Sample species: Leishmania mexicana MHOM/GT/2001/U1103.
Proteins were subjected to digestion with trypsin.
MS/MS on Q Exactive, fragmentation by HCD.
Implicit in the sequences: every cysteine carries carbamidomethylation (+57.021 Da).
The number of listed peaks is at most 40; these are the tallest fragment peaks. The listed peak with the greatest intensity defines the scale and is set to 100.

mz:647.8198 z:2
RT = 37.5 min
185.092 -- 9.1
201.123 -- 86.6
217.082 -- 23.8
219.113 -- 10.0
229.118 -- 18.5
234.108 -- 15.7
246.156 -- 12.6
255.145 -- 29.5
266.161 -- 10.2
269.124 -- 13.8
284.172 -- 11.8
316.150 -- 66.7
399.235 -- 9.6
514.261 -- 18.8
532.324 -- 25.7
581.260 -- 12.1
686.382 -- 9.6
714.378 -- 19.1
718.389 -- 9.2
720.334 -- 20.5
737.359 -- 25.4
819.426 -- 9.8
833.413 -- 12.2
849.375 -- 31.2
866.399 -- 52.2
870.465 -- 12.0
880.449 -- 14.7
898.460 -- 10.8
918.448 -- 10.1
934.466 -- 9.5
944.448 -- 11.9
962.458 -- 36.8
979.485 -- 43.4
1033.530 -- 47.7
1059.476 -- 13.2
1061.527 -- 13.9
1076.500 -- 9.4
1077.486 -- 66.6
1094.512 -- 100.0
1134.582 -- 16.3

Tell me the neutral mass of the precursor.
1293.625 Da. Working: subtract the proton mass 1.00728 from the m/z, then multiply by 2.

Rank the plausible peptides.
SLDIERPSYTN
Confidence: almost certain, 99%

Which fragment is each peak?
185.092 is int. PS | 201.123 is b2 | 217.082 is y2-NH3 | 229.118 is int. LD | 234.108 is y2 | 316.150 is b3 | 399.235 is int. IER | 514.261 is int. DIER | 581.260 is y5 | 686.382 is a6 | 714.378 is b6 | 720.334 is y6-NH3 | 737.359 is y6 | 849.375 is y7-NH3 | 866.399 is y7 | 870.465 is a8 | 880.449 is b8-H2O | 898.460 is b8 | 962.458 is y8-NH3 | 979.485 is y8 | 1033.530 is a9 | 1061.527 is b9 | 1076.500 is y9-H2O | 1077.486 is y9-NH3 | 1094.512 is y9

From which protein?
Tubulin alpha chain (LMXM_13_0280, E9AP62), residues 313 to 323 (shared; other genes: 1).